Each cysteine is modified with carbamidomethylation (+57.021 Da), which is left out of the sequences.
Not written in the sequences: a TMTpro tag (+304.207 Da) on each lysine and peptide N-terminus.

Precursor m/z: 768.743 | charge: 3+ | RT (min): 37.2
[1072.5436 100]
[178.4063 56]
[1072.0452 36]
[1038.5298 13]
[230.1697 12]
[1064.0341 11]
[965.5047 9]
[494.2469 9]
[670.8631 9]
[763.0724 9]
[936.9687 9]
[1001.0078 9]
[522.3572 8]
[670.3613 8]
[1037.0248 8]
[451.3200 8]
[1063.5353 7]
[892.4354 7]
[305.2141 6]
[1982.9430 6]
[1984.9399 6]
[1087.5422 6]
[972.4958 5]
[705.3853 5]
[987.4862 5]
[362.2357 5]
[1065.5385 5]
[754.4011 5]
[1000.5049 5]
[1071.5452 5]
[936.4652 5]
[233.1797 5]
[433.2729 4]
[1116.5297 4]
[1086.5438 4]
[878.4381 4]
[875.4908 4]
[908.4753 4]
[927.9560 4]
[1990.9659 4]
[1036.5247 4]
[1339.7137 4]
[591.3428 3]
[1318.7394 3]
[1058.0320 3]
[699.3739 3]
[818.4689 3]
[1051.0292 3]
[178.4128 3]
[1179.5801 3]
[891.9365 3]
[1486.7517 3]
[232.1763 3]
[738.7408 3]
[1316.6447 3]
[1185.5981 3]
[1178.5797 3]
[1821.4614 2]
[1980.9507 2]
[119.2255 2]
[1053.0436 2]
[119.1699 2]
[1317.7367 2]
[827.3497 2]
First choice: GAGTGGLGLTVEGPCEAK + a sodium ion in place of a proton (+21.982 Da) (site open)
Probability: 90%
Other possibilities: none
Peak annotations: 451.3200 -> y1 | 522.3572 -> y2 | 908.4753 -> y5 | 965.5047 -> y6 | 1116.5297 -> y7 | 1316.6447 -> y9 | 1486.7517 -> y11 | 362.2357 -> b1 | 433.2729 -> b2 | 591.3428 -> b4 | 705.3853 -> b6 | 818.4689 -> b7 | 875.4908 -> b8 | 1339.7137 -> b12 | 927.9560 -> y16-17^2 | 763.0724 -> p-17^3 | 305.2141 -> tag ion

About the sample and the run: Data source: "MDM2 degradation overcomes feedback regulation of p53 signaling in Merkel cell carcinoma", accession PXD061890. This sample is of Homo sapiens origin. Protease used: trypsin. Instrument and fragmentation method: Orbitrap Fusion Lumos, HCD.